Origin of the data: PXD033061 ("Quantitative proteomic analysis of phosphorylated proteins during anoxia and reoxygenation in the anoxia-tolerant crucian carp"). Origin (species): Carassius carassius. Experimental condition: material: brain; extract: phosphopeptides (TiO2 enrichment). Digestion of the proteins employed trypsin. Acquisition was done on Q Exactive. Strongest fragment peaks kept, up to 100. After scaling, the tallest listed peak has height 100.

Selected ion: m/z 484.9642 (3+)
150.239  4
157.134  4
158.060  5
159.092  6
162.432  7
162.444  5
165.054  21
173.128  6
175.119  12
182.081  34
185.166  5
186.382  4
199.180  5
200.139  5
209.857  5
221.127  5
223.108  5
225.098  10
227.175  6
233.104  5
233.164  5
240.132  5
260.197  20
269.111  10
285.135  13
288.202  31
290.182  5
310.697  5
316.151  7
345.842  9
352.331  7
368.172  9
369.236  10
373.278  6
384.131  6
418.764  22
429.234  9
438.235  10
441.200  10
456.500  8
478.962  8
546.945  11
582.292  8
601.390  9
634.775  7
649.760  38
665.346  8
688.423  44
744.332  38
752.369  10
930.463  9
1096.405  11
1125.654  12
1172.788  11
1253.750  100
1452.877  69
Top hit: AKKPGPSVSDLILK
Probability correct: 0.99
Monoisotopic mass: 1451.8712 Da
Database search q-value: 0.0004
Order not fixed by the main ion series: A1-K2, P4-P6, S7-V8, D10-L11, L13-K14
Identified fragments:
1253.75 y12
1452.88 p
688.42 y6
260.20 y2
1125.65 y11
438.24 internal-PGPSV
601.39 y5
429.23 internal-SDLI
478.96 p-H2O³⁺
316.15 internal-SDL
373.28 y3
290.18 b6²⁺
200.14 b2